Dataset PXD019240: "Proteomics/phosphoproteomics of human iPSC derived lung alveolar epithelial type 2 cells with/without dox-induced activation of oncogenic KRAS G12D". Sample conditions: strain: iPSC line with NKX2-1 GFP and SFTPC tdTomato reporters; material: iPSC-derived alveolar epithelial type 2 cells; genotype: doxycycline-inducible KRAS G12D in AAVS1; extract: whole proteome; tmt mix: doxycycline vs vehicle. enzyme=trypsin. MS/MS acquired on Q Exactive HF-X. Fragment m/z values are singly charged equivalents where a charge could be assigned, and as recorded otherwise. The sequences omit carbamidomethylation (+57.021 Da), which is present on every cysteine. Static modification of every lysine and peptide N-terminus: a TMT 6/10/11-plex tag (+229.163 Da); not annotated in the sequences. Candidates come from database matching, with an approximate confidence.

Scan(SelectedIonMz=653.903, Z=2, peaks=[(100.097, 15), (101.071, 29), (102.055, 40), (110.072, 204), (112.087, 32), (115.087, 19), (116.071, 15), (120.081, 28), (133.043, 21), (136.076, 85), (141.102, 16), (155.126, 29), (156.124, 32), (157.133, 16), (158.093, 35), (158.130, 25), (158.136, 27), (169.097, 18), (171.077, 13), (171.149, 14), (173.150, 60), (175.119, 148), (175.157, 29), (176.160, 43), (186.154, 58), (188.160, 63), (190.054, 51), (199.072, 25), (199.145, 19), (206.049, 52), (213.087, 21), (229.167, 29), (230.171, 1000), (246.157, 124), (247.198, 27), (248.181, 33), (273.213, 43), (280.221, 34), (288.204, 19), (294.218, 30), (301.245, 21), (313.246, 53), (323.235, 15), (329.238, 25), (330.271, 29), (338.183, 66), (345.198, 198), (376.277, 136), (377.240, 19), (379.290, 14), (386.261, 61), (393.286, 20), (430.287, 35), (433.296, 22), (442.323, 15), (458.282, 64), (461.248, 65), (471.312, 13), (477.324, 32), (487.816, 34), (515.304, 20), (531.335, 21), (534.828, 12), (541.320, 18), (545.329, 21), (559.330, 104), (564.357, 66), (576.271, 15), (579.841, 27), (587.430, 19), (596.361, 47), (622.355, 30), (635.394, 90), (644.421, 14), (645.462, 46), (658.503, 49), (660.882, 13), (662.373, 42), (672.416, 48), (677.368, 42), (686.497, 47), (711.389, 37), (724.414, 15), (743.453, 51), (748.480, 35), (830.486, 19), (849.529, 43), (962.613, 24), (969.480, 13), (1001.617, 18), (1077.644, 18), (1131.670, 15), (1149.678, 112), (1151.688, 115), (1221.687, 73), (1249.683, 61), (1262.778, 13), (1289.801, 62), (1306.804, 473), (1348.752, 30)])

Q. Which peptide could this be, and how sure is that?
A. DITIASTK (high, 99%)

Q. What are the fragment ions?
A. 230.171 (whole tag); 345.198 (b1); 376.277 (y1); 430.287 (a2); 458.282 (b2); 477.324 (y2); 531.335 (a3); 541.320 (b3-18); 559.330 (b3); 564.357 (y3); 635.394 (y4); 644.421 (a4); 672.416 (b4); 743.453 (b5); 748.480 (y5); 830.486 (b6); 849.529 (y6); 962.613 (y7); 1306.804 (precursor)